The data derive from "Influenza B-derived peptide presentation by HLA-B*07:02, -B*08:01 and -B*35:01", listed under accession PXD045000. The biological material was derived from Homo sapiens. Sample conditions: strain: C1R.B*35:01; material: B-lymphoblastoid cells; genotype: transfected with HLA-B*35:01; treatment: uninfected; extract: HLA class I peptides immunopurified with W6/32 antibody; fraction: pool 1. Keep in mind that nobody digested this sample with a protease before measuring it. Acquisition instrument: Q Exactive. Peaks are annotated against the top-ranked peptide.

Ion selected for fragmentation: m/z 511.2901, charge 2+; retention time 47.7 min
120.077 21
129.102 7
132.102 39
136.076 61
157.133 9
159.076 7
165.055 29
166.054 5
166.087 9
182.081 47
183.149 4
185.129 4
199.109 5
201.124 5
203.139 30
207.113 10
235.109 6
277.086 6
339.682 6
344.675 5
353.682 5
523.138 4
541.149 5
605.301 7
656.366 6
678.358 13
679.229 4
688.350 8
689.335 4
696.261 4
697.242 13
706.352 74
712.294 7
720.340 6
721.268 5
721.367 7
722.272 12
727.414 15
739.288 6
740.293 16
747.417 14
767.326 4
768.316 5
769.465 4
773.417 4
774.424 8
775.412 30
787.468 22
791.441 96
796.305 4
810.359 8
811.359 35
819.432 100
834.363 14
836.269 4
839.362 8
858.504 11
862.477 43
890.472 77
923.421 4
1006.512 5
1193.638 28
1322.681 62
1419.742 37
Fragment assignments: 132.10 = y1 +L | 203.14 = y2 +A | 787.47 = y7 | 858.50 = y8 +A | 235.11 = b2 +YA | 605.30 = b5 +VRD | 706.35 = b6 +T | 353.68 = b6^2 | 819.43 = b7 +I | 890.47 = b8 +A | 185.13 = y2-H2O | 344.68 = b6-H2O^2 | 207.11 = a2 | 678.36 = a6 | 791.44 = a7 | 862.48 = a8 | 136.08 = imm. Y
Sequence: YAVRDTIAL (confident)
Chemical formula: C46H76N12O14 | Error: +5.1 ppm | Explained intensity: 52% | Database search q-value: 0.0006 | Source protein: Phospholipid-transporting ATPase IG (ATP11C, Q8NB49) | Taxon: Homo sapiens | Order not shown by the fragments: V3-D5